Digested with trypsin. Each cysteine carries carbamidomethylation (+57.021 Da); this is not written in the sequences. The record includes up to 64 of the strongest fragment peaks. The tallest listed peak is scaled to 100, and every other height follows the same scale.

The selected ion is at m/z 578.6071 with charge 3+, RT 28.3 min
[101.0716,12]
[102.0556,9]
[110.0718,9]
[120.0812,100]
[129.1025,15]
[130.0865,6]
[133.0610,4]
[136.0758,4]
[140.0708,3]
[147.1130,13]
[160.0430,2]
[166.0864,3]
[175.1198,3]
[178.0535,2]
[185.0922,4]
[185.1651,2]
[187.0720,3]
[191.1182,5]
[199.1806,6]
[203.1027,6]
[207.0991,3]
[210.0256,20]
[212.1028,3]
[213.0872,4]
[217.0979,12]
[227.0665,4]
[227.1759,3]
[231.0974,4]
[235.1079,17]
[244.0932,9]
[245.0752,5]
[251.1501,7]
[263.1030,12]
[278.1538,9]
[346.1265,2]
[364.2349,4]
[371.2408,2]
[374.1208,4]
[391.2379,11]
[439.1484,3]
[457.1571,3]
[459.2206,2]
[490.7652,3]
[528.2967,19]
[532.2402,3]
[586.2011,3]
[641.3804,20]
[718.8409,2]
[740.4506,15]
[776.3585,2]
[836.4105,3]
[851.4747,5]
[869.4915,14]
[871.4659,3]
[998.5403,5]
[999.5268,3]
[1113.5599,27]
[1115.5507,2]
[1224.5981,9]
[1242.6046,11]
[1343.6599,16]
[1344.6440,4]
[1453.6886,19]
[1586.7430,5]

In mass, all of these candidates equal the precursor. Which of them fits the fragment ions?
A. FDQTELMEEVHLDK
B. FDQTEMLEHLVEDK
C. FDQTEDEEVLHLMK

C
For the b and y ions, the match counts are 6 for A, 6 for B and 13 for C.

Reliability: confident
Annotated peaks:
ion	m/z
immonium Q	101.0716
immonium E	102.0556
immonium H	110.0718
immonium F	120.0812
y1-H2O	129.1025
y1-NH3	130.0865
y1	147.1130
int TE-CO	203.1027
int TE-H2O	213.0872
int ED-H2O	227.0665
int TE	231.0974
a2	235.1079
int DQ	244.0932
int ED	245.0752
int LH	251.1501
b2	263.1030
y2	278.1538
int TED	346.1265
int LHL	364.2349
int EDE	374.1208
y3	391.2379
y8-H2O²⁺	490.7652
y4	528.2967
y5	641.3804
y6	740.4506
y7-H2O	851.4747
y7	869.4915
y8	998.5403
y9	1113.5599
y10-H2O	1224.5981
y10	1242.6046
y11	1343.6599
y12-H2O	1453.6886
y13	1586.7430